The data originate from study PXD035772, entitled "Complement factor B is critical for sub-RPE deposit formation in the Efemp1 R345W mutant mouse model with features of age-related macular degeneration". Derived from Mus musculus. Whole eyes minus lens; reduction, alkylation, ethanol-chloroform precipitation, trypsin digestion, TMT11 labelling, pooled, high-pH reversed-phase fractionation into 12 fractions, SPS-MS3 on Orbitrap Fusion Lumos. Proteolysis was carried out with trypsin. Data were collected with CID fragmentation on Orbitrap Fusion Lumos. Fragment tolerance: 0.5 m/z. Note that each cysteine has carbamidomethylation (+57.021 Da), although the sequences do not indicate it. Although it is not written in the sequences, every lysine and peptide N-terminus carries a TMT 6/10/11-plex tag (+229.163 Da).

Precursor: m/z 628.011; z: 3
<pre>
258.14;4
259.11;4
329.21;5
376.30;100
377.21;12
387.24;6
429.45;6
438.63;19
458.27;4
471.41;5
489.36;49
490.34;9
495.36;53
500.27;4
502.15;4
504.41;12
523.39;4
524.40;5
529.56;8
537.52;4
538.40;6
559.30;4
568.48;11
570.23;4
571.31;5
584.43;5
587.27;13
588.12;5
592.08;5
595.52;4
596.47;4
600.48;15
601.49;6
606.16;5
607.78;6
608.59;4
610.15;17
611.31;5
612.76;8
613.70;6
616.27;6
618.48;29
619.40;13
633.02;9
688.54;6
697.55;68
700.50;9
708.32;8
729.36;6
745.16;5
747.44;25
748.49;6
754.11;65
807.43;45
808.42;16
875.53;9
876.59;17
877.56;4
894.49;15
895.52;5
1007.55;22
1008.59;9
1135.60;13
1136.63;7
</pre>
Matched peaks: 376.30 is y1 +K, 489.36 is y2 +L, 618.48 is y3 +E, 747.44 is y4 +E, 875.53 is y5 +Q, 538.40 is y7 2+ +SL, 708.32 is b4, 807.43 is b5 +V, 894.49 is b6 +S, 1007.55 is b7 +L, 504.41 is b7 2+, 1135.60 is b8 +Q, 568.48 is b8 2+, 633.02 is b9 2+ +E, 697.55 is b10 2+ +E, 754.11 is b11 2+ +L, 471.41 is y2-H2O, 600.48 is y3-H2O, 729.36 is y4-H2O, 529.56 is y7-H2O 2+, 559.30 is b8-H2O 2+, 377.21 is y1 13C, 490.34 is y2 13C, 619.40 is y3 13C, 748.49 is y4 13C, 808.42 is b5 13C, 895.52 is b6 13C, 1008.59 is b7 13C, 1136.63 is b8 13C
Suggested sequence: DTDFVSLQEELK (99%)
Molecular formula: C78[13C]8H138N16[15N]2O28; Theoretical neutral mass: 1881.0137 Da; Species: Mus musculus; Precursor neutral mass: 1881.011 Da; Residues the ladder does not order: D1-F4